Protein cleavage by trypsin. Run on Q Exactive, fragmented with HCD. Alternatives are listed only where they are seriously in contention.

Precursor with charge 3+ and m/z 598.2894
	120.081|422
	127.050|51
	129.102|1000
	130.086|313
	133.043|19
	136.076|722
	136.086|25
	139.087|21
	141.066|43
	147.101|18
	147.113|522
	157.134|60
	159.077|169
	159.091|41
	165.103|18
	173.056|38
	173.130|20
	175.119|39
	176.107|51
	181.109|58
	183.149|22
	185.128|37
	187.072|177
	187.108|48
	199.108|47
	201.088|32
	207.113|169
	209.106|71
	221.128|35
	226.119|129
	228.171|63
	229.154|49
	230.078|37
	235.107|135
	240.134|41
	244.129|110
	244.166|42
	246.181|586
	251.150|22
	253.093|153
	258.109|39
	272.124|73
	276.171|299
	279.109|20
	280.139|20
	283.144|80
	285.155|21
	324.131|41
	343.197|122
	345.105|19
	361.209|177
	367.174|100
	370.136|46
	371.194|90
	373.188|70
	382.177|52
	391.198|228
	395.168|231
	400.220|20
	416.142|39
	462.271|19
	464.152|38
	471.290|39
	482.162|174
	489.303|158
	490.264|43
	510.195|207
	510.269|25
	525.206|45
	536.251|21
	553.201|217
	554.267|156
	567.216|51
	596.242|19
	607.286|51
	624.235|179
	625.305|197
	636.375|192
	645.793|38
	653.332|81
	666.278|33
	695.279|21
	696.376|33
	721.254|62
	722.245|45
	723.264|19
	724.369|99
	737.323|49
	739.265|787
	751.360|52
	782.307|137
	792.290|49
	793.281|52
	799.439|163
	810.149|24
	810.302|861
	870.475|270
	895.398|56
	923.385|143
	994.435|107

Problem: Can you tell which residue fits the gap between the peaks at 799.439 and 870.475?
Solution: Gap 71.036: alanine (A), residue mass 71.037.

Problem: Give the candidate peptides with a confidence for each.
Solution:
- DAAHDGGDAIAYFKDVK	confident, 99%

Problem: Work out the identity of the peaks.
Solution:
120.08  imm. F
129.10  y1-H2O
130.09  y1-NH3
136.08  imm. Y
147.11  y1
157.13  internal-AI-CO
159.08  a2
173.06  internal-DG
181.11  y3++
185.13  internal-AI
187.07  b2
207.11  internal-AY-CO
228.17  y2-H2O
229.15  y2-NH3
230.08  internal-DGG
235.11  internal-AY
244.13  internal-KD
246.18  y2
253.09  internal-HD
258.11  b3
276.17  internal-FK
280.14  internal-AAH
324.13  internal-AHD
343.20  y3-H2O
345.11  internal-DGGD
361.21  y3
367.17  a4
370.14  b8++
371.19  internal-DAIA
382.18  internal-AYF
391.20  internal-FKD
395.17  b4
400.22  y6++
471.29  y4-H2O
489.30  y4
490.26  internal-FKDV
510.20  b5
510.27  internal-AYFK
567.22  b6
596.24  a7
624.24  b7
636.38  y5
721.25  b8-H2O
739.27  b8
782.31  a9
792.29  b9-H2O
799.44  y6
810.30  b9
870.48  y7
923.39  b10

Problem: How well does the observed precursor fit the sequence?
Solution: Referenced to the computed m/z of 598.2882, the error is +2.0 ppm.

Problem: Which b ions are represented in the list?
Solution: b2, b3, b4, b5, b6, b7, b8, b9 and b10.

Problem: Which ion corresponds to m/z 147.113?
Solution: You are looking at y1 at m/z 147.113, which corresponds to the last residue (K), charge 1+.